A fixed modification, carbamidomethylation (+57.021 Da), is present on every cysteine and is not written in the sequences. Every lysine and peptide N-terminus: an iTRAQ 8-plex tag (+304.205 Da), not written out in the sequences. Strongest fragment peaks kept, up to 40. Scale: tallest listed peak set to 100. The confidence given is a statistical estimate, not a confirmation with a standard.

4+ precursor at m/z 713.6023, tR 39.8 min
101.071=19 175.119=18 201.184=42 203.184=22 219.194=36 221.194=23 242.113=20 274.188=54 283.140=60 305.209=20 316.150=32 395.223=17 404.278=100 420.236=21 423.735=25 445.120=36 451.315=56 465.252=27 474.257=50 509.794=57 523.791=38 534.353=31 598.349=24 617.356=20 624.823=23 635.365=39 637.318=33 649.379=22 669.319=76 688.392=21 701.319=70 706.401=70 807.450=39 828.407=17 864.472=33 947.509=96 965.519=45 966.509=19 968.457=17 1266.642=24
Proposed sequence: VSGSATGTVSDLAPGQSGM[+15.9949]DDM[+15.9949]K 0.99
Modifications: oxidation on M19 and oxidation on M22 | Molecular formula: C102[13C]14H195N31[15N]2O45S2 | Calculated mass: 2850.3837 Da | Share of listed intensity explained: 64% | Backbone bonds with an ion: 11 of 22 | Source protein: Pre-mRNA-splicing factor SYF1 (Xab2, Q99PK0) | Precursor neutral mass: 2850.380 Da | Order taken from the database: S2-S4, V9-D11, L12-A13, P14-M19
Annotated peaks:
101.071=19(imm Q) 175.119=18(unassigned) 201.184=42(unassigned) 203.184=22(unassigned) 219.194=36(unassigned) 221.194=23(unassigned) 242.113=20(unassigned) 274.188=54(unassigned) 283.140=60(int(PGQ)) 305.209=20(cleaved tag) 316.150=32(int(SDL)) 395.223=17(unassigned) 404.278=100(b1) 420.236=21(unassigned) 423.735=25(unassigned) 445.120=36(unassigned) 451.315=56(y1) 465.252=27(unassigned) 474.257=50(unassigned) 509.794=57(unassigned) 523.791=38(unassigned) 534.353=31(y2-CH4SO) 598.349=24(y2) 617.356=20(b4-H2O) 624.823=23(unassigned) 635.365=39(b4) 637.318=33(unassigned) 649.379=22(y3-CH4SO) 669.319=76(y10-CH4SO^2) 688.392=21(b5-H2O) 701.319=70(y10^2) 706.401=70(b5) 807.450=39(b6) 828.407=17(y4) 864.472=33(b7) 947.509=96(b8-H2O) 965.519=45(b8) 966.509=19(b8+i) 968.457=17(y6-CH4SO) 1266.642=24(b11)

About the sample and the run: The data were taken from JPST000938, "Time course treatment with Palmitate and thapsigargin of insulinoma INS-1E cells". Organism of origin: Rattus rattus. The sample: material: INS-1E insulinoma cells; strain: INS-1E. Enzymatic digestion was performed using trypsin. Precursors were fragmented using HCD; instrument: LTQ Orbitrap Velos.